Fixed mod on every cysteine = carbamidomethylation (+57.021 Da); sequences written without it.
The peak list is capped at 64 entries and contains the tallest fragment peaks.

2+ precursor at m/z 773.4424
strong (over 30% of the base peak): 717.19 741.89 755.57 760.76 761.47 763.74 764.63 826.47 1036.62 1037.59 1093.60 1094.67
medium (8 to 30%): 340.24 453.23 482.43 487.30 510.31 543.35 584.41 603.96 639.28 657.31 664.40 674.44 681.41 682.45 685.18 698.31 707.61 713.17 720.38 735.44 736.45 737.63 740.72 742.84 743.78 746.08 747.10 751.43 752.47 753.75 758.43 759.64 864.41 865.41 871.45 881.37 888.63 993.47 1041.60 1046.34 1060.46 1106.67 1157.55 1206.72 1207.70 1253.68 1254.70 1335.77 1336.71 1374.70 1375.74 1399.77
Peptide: LPELGPIGANGLAAPR
ID confidence: 99%
Other candidates: -
PTMs: none
Elemental formula: C69H116N20O20
Precursor mass error: +1.8 ppm
Source protein: homogentisate 1,2-dioxygenase (KP509_01G064800, A0A8T2VH88)
Location: 266-281
Organism: Ceratopteris richardii
Precursor neutral mass: 1544.870 Da
Order not fixed by the main ion series: P6-I7, G8-A9, G11-R16
Labelled peaks:
ion	m/z
y6	584.41
y7	698.31
y9	826.47
y11	1036.62
y12	1093.60
y13	1206.72
y13²⁺	603.96
y14	1335.77
y15²⁺	717.19
b3	340.24
b4	453.23
b5	510.31
b7	720.38
y7-NH3	681.41
y8-NH3	752.47
prec-H2O²⁺	764.63
y11 M+1	1037.59
y12 M+1	1094.67
y13 M+1	1207.70
y14 M+1	1336.71

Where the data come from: Sample origin: Ceratopteris richardii. Sample conditions: run type: fraction series; material: frond extract; extract: native extract, size exclusion chromatography. The peptides result from digestion with trypsin. Which instrument? Orbitrap Fusion. Fragment m/z values are accurate only to about 0.5.